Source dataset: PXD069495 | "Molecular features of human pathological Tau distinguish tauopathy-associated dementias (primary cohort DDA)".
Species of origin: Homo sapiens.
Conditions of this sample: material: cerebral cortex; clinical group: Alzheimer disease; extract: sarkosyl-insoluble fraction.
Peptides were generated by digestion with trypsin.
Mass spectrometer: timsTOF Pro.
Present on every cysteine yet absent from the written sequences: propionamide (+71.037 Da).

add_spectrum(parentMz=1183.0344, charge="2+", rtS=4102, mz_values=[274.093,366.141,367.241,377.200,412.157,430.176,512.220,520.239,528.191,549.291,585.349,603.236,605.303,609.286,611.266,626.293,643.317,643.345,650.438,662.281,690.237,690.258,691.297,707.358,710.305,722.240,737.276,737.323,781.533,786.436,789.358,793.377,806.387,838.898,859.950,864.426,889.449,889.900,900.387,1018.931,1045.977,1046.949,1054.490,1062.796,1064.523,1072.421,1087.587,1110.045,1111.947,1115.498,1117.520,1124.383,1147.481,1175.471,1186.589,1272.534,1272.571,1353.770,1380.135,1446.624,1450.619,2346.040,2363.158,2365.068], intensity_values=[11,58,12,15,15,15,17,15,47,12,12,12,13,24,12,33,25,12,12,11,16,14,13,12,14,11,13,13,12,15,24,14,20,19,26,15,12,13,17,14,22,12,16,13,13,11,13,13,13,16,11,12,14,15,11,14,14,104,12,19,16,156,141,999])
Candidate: QWNTLYLCGTDEYGTATETK (confidence 90%)
Mods: only the fixed ones
Chemical formula: C103H153N25O37S
Monoisotopic mass: 2364.0580 Da
Mass error: -1.6 ppm
Organism: Homo sapiens
Residues whose order the peaks leave open: Q1-L5, G9-Y13, G14-T15, A16-T17, E18-K20
Peak identities: 377.200 y3 | 412.157 b3-NH3 | 512.220 b4-H2O | 549.291 y5 | 626.293 b5-NH3 | 643.317 b5 | 707.358 y7 | 789.358 b6-NH3 | 806.387 b6 | 1272.571 y12 | 1446.624 y13 | 2365.068 prec